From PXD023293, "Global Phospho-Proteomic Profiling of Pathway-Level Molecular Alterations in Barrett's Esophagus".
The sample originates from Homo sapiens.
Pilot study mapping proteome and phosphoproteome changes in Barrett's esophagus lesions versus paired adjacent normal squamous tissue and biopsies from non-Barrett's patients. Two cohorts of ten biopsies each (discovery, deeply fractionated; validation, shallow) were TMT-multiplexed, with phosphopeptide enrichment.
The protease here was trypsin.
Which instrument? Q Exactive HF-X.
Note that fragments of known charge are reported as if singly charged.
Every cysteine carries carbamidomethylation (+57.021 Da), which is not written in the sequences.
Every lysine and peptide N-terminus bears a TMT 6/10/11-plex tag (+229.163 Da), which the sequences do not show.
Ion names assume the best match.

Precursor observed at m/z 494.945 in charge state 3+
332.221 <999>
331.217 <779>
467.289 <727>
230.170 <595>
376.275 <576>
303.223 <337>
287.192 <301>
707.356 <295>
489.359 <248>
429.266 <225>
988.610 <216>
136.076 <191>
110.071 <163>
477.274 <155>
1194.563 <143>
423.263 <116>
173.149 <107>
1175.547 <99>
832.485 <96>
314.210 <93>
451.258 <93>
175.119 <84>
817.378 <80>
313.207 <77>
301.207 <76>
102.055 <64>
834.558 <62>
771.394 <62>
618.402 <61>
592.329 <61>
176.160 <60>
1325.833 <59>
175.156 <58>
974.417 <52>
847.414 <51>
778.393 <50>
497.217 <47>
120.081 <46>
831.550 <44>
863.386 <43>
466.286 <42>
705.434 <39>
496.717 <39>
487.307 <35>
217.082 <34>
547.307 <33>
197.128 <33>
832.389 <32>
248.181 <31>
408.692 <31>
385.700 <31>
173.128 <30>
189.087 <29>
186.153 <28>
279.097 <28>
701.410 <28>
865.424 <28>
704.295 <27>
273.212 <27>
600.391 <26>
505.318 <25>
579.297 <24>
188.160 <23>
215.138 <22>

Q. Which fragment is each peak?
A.
* 376.275 = y1+ +K
* 489.359 = y2+ +L
* 618.402 = y3+ +E
* 705.434 = y4+ +S
* 301.207 = b1+ +A
* 429.266 = b2+ +Q
* 592.329 = b3+ +Y
* 707.356 = b4+ +D
* 778.393 = b5+ +A
* 865.424 = b6+ +S
* 600.391 = y3-H2O+
* 847.414 = b6-H2O+
* 273.212 = a1+
* 102.055 = imm. E
* 136.076 = imm. Y
* 230.170 = intact tag

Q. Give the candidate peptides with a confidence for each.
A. AQYDASELK, 0.99

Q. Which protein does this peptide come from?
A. Annexin A2 (ANXA2, P07355), residues 107 to 115 (not unique: other genes encoding it, 1).

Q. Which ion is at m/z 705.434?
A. At m/z 705.434: y4+, corresponding to the last 4 residues (SELK), charge 1+.

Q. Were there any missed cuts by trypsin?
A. No site was missed.